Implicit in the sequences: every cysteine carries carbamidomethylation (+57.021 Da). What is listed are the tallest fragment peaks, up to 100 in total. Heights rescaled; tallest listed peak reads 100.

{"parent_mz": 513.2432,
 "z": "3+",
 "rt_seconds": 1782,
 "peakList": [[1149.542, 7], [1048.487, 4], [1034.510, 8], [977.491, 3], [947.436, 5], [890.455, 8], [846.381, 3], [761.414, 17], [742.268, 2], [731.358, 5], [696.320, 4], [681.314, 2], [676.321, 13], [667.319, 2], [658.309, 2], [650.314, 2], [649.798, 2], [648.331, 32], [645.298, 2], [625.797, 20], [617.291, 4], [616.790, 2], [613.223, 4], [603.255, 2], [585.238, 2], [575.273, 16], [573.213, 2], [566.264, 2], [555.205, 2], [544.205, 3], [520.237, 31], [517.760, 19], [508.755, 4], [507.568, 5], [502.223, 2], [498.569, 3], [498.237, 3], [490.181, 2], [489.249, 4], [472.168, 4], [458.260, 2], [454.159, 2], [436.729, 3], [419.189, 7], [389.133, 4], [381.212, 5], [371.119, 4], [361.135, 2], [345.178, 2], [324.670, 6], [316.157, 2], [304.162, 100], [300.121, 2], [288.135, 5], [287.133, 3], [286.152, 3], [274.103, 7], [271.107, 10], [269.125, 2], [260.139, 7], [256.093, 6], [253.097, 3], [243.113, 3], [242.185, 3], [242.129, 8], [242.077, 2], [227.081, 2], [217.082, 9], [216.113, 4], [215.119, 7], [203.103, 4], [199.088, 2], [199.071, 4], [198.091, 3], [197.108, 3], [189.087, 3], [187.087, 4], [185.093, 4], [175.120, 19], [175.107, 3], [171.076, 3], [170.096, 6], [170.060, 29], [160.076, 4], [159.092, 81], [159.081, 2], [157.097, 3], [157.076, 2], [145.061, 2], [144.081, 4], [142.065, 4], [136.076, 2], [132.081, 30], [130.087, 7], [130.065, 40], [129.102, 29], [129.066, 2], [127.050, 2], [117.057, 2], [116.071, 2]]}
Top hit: WTTDGSEIKTDER
ID confidence: 0.99
Next best: nothing close
Mods: none; Formula: C64H100N18O26; Calculated monoisotopic mass: 1536.7056 Da; Precursor mass error: +1.4 ppm; Share of listed intensity explained: 63%; Backbone bonds with an ion: 12 of 12; Observed mass: 1536.708 Da
Peak identities:
mz,ion
127.050,int GS-H2O
145.061,int GS
159.092,immonium W
175.107,int TT-CO
175.120,y1
185.093,int TT-H2O
189.087,int TD-CO
199.071,int TD-H2O
203.103,int TT
217.082,int TD
242.185,int IK
256.093,int TDG-H2O
260.139,a2
274.103,int TDG
286.152,y2-H2O
287.133,y2-NH3
288.135,b2
304.162,y2
316.157,y5-NH3++
324.670,y5++
345.178,int KTD
361.135,int TDGS
381.212,y6++
389.133,int DGSE
419.189,y3
436.729,y7-H2O++
458.260,int SEIK
489.249,y8++
502.223,y4-H2O
507.568,precursor-NH3+++
508.755,y9-H2O++
517.760,y9++
520.237,y4
566.264,y10-H2O++
575.273,y10++
616.790,y11-H2O++
617.291,y11-H2O++ isotope
625.797,y11++
648.331,y5
667.319,y12-H2O++
676.321,y12++
761.414,y6
890.455,y7
977.491,y8
1034.510,y9
1149.542,y10

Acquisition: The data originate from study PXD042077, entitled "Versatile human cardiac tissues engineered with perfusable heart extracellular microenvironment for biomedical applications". The sample is from Sus scrofa domesticus. enzyme=trypsin. Note that the data were acquired on Q Exactive HF with HCD fragmentation.